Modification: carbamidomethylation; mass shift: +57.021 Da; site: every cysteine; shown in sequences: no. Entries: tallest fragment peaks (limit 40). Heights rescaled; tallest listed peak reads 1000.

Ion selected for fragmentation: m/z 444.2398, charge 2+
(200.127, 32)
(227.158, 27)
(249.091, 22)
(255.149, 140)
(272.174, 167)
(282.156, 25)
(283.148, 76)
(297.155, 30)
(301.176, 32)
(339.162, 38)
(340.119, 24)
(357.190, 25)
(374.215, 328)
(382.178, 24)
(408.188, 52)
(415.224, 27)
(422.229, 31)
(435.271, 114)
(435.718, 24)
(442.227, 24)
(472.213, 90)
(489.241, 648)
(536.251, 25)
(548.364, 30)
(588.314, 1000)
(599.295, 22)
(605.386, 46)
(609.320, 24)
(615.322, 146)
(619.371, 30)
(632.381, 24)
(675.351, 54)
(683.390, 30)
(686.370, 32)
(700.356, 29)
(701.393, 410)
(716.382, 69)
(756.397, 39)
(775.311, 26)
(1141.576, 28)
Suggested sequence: WLVN(deam)GAAR
Confidence in the match: near certain, 99%
Also possible: none
Modified residues: deamidation on N4; Chemical formula: C40H62N12O11; Monoisotopic mass: 886.4661 Da; Explained intensity: 66%; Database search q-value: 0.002; Measured neutral mass: 886.465 Da; Order not fixed by the main ion series: G5-R8
Peaks accounted for:
| m/z | ion |
|---|---|
| 272.174 | a_2+ |
| 282.156 | b_2-H2O+ |
| 357.190 | y_4-NH3+ |
| 374.215 | y_4+ |
| 472.213 | y_5-NH3+ |
| 489.241 | y_5+ |
| 588.314 | y_6+ |
| 701.393 | y_7+ |

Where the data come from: Species of origin: Flavobacterium johnsoniae. Proteolysis: trypsin. Instrument used: timsTOF Pro.